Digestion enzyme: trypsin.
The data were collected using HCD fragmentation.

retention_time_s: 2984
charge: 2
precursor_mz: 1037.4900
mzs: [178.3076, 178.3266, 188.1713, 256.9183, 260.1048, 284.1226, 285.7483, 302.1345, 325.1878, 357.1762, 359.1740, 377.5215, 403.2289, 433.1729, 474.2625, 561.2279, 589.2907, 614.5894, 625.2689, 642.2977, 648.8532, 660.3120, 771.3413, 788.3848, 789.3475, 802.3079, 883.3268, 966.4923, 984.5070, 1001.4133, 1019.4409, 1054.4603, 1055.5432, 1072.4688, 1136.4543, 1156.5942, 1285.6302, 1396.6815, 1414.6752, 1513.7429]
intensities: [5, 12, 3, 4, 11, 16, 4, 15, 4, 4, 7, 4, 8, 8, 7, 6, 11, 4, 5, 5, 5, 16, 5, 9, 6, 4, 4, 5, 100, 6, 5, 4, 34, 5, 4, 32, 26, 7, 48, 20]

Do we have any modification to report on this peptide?
No.

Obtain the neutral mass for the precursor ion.
2072.965 Da, calculated as (m/z − 1.00728) × 2.

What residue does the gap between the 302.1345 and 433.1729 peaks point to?
The spacing of 131.0384 matches methionine (M), whose residue mass is 131.0405.

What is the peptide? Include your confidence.
- DSVMQVEETAPVQADAGAQK, 0.99

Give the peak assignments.
y(4) 403.2289
y(5) +A 474.2625
y(6) +D 589.2907
y(8) +QA 788.3848
y(10) +PV 984.5070
y(11) +A 1055.5432
y(12) +T 1156.5942
y(13) +E 1285.6302
y(15) +VE 1513.7429
b(3) +DSV 302.1345
b(4) +M 433.1729
b(5) +Q 561.2279
b(7) +VE 789.3475
b(9) +ET 1019.4409
y(10)-H2O 966.4923
y(14)-H2O 1396.6815
b(3)-H2O 284.1226
b(6)-H2O 642.2977
b(7)-H2O 771.3413
b(9)-H2O 1001.4133
b(10)-H2O 1072.4688
int(MQ) 260.1048
int(PVQ) 325.1878
int(QVE) 357.1762
int(VMQ) 359.1740